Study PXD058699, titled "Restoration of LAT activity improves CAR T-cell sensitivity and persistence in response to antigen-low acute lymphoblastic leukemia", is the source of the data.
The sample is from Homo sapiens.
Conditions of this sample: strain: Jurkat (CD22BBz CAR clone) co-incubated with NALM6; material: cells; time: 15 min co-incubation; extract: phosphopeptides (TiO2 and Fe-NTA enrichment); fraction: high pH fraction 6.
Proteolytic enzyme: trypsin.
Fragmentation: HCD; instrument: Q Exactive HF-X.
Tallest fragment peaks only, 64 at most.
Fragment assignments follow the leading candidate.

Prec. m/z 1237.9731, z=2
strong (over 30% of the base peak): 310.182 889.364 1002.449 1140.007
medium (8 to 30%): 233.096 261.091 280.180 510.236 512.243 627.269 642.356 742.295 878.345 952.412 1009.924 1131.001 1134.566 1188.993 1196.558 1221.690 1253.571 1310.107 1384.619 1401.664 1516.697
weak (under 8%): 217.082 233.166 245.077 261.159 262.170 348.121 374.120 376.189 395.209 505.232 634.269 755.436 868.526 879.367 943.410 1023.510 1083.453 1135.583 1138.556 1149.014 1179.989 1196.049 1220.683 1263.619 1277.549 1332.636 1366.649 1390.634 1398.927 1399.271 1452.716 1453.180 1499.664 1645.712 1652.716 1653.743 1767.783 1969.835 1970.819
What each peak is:
m/z 310.182: y2
m/z 512.243: y4
m/z 627.269: y5
m/z 742.295: y6
m/z 889.364: y7
m/z 1002.449: y8
m/z 1134.566: y9
m/z 1263.619: y10
m/z 261.159: b2
m/z 376.189: b3
m/z 505.232: b4
m/z 634.269: b5
m/z 878.345: b7
m/z 1332.636: y11-H3PO4
m/z 233.166: a2
m/z 1188.993: precursor-H3PO4++
m/z 374.120: int. DEE
Peptide matches:
  LFDEEEDS(ph)S(ph)EK(+4)LFDDSDER(+6): confident, 99%
Elemental formula: C90[13C]6H139[2H]4N23O49P2 | Bond coverage: 13 of 18 | Protein match: 17S U2 SnRNP complex component HTATSF1 (HTATSF1, O43719) | Residues: 706-724 | Species: Homo sapiens | Precursor neutral mass: 2473.932 Da | Order not fixed by the main ion series: L1-F2, E6-D7, S16-D17, E18-R19